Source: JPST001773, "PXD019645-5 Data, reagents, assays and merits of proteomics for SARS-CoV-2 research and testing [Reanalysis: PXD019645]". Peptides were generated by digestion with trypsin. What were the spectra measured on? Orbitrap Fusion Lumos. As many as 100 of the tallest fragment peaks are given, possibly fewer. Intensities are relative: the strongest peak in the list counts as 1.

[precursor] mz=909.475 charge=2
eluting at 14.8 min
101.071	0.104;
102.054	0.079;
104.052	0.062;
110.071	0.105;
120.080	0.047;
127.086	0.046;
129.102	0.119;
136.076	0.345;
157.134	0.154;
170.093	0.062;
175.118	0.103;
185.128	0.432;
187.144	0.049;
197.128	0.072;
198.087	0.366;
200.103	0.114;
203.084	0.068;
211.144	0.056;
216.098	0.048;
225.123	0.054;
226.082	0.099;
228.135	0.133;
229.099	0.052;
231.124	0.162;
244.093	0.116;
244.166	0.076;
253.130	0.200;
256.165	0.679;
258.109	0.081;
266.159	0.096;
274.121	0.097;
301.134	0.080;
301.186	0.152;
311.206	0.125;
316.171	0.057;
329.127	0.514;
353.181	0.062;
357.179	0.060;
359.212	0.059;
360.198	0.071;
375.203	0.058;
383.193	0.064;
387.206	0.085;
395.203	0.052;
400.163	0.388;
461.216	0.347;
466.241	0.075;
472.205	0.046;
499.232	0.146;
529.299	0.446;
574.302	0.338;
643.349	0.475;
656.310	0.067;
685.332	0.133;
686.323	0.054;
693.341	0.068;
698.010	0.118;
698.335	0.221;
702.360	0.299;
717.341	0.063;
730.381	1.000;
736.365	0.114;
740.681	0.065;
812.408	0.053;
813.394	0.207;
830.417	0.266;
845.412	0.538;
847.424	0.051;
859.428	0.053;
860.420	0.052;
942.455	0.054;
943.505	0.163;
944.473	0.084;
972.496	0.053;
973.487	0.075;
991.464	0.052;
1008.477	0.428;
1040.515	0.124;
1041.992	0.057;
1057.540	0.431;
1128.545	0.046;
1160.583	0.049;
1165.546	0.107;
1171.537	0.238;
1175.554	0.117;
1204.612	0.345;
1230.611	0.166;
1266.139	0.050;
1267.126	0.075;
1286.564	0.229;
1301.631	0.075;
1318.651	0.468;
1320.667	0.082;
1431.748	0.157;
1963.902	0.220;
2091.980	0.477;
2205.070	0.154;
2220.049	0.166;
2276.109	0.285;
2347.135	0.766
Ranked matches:
  LAAMLNFNLQQLC(+57.02)GPK	almost certain, 99%
PTMs: carbamidomethylation on C13; Calculated mass: 1816.9328 Da; Intensity explained: 32%; Cleavages seen: 13 of 15; Neutral mass: 1816.935 Da
Explained peaks: imm. Q at 101.071, imm. M at 104.052, imm. F at 120.080, y_1-18 at 129.102, a_2 at 157.134, b_2 at 185.128, y_2 at 244.166, b_3 at 256.165, internal-AAM at 274.121, y_3 at 301.186, internal-AML at 316.171, a_4 at 359.212, internal-LNF at 375.203, b_4 at 387.206, y_4 at 461.216, y_5 at 574.302, y_6-17 at 685.332, y_6 at 702.360, y_7-17 at 813.394, y_7 at 830.417, y_8 at 943.505, y_9-17 at 1040.515, y_9 at 1057.540, y_10 at 1204.612, y_11-17 at 1301.631, y_11 at 1318.651, y_12 at 1431.748